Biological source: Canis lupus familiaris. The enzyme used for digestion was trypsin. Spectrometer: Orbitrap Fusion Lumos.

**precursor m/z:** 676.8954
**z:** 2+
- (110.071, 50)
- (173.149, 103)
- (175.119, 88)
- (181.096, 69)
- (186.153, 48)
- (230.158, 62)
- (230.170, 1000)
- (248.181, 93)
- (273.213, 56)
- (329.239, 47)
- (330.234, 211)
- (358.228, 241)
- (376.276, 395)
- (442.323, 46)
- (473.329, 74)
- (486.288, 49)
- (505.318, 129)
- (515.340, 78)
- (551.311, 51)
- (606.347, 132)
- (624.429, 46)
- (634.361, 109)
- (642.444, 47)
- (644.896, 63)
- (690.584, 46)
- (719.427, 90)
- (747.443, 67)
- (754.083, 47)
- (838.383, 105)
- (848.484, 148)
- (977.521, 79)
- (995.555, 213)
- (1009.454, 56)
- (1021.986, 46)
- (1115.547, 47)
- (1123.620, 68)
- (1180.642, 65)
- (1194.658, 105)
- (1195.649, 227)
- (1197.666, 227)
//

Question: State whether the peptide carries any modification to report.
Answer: Yes; a TMT 6/10/11-plex tag on the N-terminus and a TMT 6/10/11-plex tag on K7.

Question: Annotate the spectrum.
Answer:
mz,ion
230.170,tag ion
330.234,a1
358.228,b1
376.276,y1
505.318,y2
606.347,b3
634.361,y3
719.427,b4
747.443,y4
848.484,b5
977.521,b6
995.555,y6

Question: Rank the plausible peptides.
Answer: [+229.1629]-QFTLEEK[+229.1629] (confidence 98%)

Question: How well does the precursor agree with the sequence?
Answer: A theoretical m/z of 676.8949 puts the error at +0.7 ppm.

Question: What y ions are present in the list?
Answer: y1, y2, y3, y4 and y6.

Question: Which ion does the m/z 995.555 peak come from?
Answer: m/z 995.555 corresponds to y6, i.e. the last 6 residues (FTLEEK), charge 1+.

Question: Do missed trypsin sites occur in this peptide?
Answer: No missed cleavages.